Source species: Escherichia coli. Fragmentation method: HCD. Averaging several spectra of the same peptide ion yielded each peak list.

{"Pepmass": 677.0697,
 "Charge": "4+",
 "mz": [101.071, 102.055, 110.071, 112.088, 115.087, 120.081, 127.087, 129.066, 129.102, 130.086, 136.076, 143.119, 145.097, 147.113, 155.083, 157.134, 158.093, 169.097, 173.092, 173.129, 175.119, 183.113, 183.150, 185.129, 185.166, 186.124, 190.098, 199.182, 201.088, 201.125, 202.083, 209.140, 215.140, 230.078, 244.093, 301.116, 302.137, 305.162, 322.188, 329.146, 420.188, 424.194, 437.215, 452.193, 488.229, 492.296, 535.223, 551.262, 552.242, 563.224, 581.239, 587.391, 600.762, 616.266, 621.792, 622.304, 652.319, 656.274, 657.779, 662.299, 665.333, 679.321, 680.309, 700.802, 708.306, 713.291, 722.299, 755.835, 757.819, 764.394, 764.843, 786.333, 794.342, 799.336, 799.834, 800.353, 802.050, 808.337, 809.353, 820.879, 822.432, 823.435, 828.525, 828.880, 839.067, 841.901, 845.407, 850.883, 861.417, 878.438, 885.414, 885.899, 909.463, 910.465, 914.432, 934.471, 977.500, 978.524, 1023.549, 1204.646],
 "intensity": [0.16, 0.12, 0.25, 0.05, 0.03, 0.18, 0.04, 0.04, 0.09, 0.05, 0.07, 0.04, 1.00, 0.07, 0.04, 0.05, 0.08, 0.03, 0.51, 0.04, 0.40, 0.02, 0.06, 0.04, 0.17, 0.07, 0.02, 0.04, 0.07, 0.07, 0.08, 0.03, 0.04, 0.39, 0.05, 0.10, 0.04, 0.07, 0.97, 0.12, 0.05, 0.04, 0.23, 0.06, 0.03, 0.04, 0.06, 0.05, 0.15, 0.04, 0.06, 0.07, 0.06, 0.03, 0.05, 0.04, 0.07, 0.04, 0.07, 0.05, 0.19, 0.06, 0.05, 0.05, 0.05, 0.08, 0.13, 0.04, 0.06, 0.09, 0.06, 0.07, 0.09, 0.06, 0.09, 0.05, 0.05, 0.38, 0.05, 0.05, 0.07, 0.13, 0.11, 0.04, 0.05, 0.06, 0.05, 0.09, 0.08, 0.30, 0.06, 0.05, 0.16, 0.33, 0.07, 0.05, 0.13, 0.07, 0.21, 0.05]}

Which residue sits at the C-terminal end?
Arginine (R).

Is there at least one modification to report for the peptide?
Yes, the following: a potassium ion in place of a proton on D15.

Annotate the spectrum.
a2 = 145.097; y2 = 322.188; b2 = 173.092; y1 = 175.119; b16^2+ = 808.337; y7 = 878.438; H immonium = 110.071; y3 = 437.215; y5 = 665.333; F immonium = 120.081; Q immonium = 101.071; y4 = 552.242; y8 = 977.500; E immonium = 102.055; y6 = 764.394; b16-17^2+ = 799.834; y1-17 = 158.093; y7-17 = 861.417; y2-17 = 305.162; int. AE = 201.088; b18^2+ = 914.432; y11^2+ = 679.321; y4-17 = 535.223; b16-18^2+ = 799.336; R-17 immonium = 112.088; y3-17 = 420.188; y22^3+ = 802.050; y10 = 1204.646; int. EGG = 244.093; b3 = 302.137; int. IT = 215.140; b2-18 = 155.083; int. GA = 129.066; b7 = 616.266

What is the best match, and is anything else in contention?
1) TAEGGAEHVQPITGDNIVNVLDDFR, carrying a potassium ion in place of a proton (+37.956 Da) at an undetermined site (prob. 99%)

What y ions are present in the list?
y1, y2, y3, y4, y5, y6, y7, y8, y10, y11 and y22.

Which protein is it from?
Uncharacterized tRNA/rRNA methyltransferase YfiF (yfiF, P0AGJ5), residues 242 to 266.

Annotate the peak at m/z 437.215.
m/z 437.215 is identified as y3, representing the last 3 residues (DFR), charge 1+.

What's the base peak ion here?
m/z 145.097, ion a2, the first 2 residues (TA), charge 1+, minus CO.